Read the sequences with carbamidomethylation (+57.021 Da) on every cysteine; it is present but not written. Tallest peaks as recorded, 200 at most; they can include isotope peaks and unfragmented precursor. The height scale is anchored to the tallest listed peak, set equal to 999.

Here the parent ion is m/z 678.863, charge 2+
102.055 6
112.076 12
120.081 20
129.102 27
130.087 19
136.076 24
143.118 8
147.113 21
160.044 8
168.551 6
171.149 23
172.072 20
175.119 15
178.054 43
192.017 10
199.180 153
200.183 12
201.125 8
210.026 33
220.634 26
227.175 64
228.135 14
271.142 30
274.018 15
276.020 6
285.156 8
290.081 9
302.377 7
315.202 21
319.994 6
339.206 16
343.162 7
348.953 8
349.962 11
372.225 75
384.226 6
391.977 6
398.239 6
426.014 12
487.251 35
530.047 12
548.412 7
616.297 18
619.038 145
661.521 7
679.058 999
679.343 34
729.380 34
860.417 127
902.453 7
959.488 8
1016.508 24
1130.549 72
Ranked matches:
- LLNGVMLEDGPAK: 99%
Calculated monoisotopic mass: 1355.7119 Da
Share of listed intensity explained: 34%
Measured neutral mass: 1355.711 Da
What each peak is:
y1 +K 147.113
y3 +PA 315.202
y4 +G 372.225
y5 +D 487.251
y6 +E 616.297
y7 +L 729.380
y8 +M 860.417
y9 +V 959.488
y10 +G 1016.508
y11 +N 1130.549
b2 +LL 227.175
b4 +NG 398.239
y1-18 129.102
y1-17 130.087
y2-17 201.125
a2 199.180
internal NG 172.072
internal LN 228.135
internal NGV 271.142
internal LNG 285.156
internal LNGV 384.226
imm E 102.055
a2 M+1 200.183

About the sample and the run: The digest was prepared with trypsin. MS/MS acquired on Orbitrap Fusion. The software merged each recognised isotope cluster into one peak at charge 1.